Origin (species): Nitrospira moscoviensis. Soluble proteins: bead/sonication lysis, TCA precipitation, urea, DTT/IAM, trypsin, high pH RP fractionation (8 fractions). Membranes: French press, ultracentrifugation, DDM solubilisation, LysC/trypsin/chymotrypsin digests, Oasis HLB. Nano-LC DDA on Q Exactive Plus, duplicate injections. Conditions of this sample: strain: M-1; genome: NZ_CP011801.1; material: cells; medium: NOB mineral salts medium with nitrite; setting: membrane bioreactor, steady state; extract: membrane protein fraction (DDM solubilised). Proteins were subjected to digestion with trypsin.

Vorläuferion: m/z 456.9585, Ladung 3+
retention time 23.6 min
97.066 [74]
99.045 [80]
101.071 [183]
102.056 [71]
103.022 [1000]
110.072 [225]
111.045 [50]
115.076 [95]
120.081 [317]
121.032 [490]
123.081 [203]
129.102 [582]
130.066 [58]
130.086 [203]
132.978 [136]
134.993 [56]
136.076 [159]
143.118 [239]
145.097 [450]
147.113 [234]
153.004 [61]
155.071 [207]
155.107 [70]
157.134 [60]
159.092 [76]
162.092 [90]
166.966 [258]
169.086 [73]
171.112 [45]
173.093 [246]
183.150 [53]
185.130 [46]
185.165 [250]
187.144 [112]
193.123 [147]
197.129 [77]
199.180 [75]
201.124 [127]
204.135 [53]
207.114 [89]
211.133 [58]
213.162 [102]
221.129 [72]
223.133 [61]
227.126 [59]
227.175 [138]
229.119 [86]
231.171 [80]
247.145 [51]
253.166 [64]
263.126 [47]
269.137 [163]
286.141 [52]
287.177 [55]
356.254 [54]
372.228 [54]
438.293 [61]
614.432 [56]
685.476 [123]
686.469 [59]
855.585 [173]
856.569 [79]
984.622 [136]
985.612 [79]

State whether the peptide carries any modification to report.
No modifications to list.

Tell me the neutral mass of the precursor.
The expression (m/z − 1.00728) × 3 evaluates to 1367.854 Da.

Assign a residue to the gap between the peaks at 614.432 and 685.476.
That is a gap of 71.044, so it matches alanine (A) (residue mass 71.037).

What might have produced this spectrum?
TAIVEGLAIRVVK (99%)

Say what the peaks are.
147.113 [y1+] | 614.432 [y5+] | 685.476 [y6+] | 855.585 [y8+] | 984.622 [y9+] | 173.093 [b2+] | 129.102 [y1-H2O+] | 130.086 [y1-NH3+] | 145.097 [a2+] | 102.056 [E immonium]

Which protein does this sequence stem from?
Chaperone protein ClpB (clpB, A0A0K2GCG7), residues 212 to 224.